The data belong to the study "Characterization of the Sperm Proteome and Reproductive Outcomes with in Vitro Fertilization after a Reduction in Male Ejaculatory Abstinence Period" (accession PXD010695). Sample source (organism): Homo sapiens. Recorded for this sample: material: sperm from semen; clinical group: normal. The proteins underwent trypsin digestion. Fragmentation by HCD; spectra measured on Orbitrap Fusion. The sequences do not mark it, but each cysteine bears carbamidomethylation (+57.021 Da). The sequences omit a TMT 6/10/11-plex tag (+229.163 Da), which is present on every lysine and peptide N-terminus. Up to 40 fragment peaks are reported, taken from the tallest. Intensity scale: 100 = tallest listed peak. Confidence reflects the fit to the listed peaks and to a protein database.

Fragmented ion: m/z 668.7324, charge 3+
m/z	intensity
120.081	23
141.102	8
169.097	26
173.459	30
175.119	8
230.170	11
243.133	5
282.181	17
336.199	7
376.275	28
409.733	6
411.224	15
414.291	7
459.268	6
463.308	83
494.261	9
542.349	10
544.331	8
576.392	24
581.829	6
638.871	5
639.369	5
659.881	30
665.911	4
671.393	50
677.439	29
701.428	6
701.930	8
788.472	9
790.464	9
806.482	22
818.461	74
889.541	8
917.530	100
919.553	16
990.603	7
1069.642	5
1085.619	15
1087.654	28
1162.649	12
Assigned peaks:
mz,ion
376.275,y1
463.308,y2
576.392,y3
677.439,y4
806.482,y5
990.603,y7
1087.654,y8
544.331,y8^2
414.291,b2
542.349,b3
671.393,b4
818.461,b5
917.530,b6
1085.619,b8
788.472,y5-H2O
1069.642,y8-H2O
790.464,a5
141.102,int(PA-CO)
169.097,int(PA)
243.133,int(LE)
282.181,int(PAL)
411.224,int(PALE)
120.081,F immonium
230.170,cleaved tag
First choice: AIQEFVPALETLSK - 99%
Modified residues: only the fixed ones; Elemental formula: C87[13C]8H156N18[15N]2O26; Monoisotopic mass: 2003.1709 Da; Error: +2.2 ppm; Bonds covered: 12 of 13; Protein's organism: Homo sapiens; Precursor neutral mass: 2003.175 Da